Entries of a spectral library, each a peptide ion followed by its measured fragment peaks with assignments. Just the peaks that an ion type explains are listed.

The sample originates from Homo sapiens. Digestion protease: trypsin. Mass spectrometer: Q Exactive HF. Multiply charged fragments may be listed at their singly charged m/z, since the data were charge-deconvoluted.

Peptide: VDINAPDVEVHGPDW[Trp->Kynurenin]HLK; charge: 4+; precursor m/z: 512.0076
856.422 ... 100.0 (y7)
993.475 ... 78.1 (y8)
215.103 ... 53.8 (b2)
187.107 ... 44.7 (a2)
147.113 ... 33.6 (y1)
343.160 ... 31.8 (y5-NH3(2+))
312.154 ... 31.1 (int(PDV))
441.197 ... 30.6 (int(PDVE))
799.401 ... 28.4 (y6)
497.246 ... 26.7 (y8(2+))
414.196 ... 24.7 (int(DINA))
397.252 ... 24.7 (y3)
587.328 ... 24.4 (y4)
1221.604 ... 23.0 (y10)
260.194 ... 20.0 (y2)
Match confidence: 0.90